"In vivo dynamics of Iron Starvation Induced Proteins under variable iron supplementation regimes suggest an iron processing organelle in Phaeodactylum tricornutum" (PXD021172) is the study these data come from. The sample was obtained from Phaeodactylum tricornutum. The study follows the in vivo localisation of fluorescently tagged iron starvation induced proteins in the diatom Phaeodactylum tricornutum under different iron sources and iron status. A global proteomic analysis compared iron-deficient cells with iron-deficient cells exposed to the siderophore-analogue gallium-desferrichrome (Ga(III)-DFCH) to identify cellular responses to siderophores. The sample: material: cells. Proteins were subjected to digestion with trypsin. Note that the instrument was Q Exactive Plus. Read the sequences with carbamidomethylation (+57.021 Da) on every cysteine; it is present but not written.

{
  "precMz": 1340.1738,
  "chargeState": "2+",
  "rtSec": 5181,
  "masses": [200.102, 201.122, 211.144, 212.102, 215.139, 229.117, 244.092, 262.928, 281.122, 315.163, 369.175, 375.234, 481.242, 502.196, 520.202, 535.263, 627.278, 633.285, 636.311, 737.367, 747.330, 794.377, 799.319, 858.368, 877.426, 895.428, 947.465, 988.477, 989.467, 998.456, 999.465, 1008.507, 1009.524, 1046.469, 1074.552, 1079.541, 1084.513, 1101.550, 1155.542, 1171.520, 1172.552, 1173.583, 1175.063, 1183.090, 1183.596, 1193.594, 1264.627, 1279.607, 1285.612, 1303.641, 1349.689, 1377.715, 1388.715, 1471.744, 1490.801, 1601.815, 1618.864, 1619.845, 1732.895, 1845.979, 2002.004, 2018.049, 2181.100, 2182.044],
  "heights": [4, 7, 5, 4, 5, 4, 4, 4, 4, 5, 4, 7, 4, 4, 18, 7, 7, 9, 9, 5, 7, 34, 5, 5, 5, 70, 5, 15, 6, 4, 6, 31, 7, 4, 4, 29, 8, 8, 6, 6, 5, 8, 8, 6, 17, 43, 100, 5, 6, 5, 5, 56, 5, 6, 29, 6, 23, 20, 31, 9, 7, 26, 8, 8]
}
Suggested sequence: LSNPSYGDLNQLIANAITGTTCSLR (0.99)
PTMs: only the fixed ones; Formula: C113H187N33O40S; Theoretical neutral mass: 2678.3334 Da; Precursor mass error: -0.1 ppm; Explained intensity: 76%; Cleavages seen: 19 of 24; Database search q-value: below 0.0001; Measured neutral mass: 2678.333 Da
Interpreted peaks: b2 (201.122), internal NP (212.102), internal IT (215.139), internal DL (229.117), b3 (315.163), y3 (375.234), b5-H2O (481.242), internal PSYGD (520.202), y4 (535.263), internal PSYGDL (633.285), y5 (636.311), y6 (737.367), y7 (794.377), y8-H2O (877.426), y8 (895.428), b9 (947.465), y9 (1008.507), y19^2 (1009.524), y10 (1079.541), b11-H2O (1171.520), y22^2 (1183.090), y22^2 M+1 (1183.596), y11 (1193.594), y12 (1264.627), b12-NH3 (1285.612), y13 (1377.715), y14 (1490.801), y15-NH3 (1601.815), y15 (1618.864), y16 (1732.895), y17 (1845.979), y19 (2018.049), y20 (2181.100)